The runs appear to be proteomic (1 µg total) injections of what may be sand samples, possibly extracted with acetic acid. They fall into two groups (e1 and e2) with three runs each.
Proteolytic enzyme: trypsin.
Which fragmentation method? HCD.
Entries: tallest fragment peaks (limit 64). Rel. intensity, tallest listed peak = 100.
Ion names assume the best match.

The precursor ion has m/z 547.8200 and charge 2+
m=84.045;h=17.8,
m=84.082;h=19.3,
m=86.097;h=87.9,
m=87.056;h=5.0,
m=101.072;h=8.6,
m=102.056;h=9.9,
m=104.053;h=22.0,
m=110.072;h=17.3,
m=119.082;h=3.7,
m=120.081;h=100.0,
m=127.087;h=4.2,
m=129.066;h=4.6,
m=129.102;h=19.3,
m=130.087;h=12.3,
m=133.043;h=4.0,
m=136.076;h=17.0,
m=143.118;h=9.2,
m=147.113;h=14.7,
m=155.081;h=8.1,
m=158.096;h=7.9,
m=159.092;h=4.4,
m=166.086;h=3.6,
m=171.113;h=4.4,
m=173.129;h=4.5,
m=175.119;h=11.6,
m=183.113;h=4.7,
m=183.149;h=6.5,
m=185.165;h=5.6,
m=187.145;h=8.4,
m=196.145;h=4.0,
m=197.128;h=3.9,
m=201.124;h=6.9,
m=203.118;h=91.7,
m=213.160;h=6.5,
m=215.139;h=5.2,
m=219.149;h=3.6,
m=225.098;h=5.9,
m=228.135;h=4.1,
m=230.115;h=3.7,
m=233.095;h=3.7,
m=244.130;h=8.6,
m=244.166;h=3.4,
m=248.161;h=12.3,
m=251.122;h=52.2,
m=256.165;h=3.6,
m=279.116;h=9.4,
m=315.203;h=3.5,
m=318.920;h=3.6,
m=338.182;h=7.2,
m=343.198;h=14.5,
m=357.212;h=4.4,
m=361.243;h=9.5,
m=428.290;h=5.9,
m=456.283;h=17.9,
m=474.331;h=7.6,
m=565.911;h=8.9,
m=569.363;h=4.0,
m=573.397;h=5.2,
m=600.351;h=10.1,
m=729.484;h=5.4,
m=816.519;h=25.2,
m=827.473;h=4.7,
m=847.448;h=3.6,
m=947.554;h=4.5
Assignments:
120.081 imm(F)
86.097 imm(L/I)
251.122 a2+
816.519 y8+
104.053 imm(M)
84.082 imm(K-NH3)
129.102 y1-H2O+
147.113 y1+
343.198 int(SGVV)
130.087 y1-NH3+
248.161 y2+
361.243 y3+
279.116 b2+
244.130 int(SGV)
187.145 int(IT-CO)
474.331 y4+
213.160 int(VL)
185.165 int(VL-CO)
729.484 y7+
573.397 y5+
215.139 int(IT)
947.554 y9+
197.128 int(IT-H2O)
256.165 int(GVV)
Hits:
  FMSGVVLITK | 0.99
Modifications: none | Formula: C51H87N11O13S | Calculated monoisotopic mass: 1093.6206 Da | Precursor error: +4.5 ppm | Explained intensity: 56%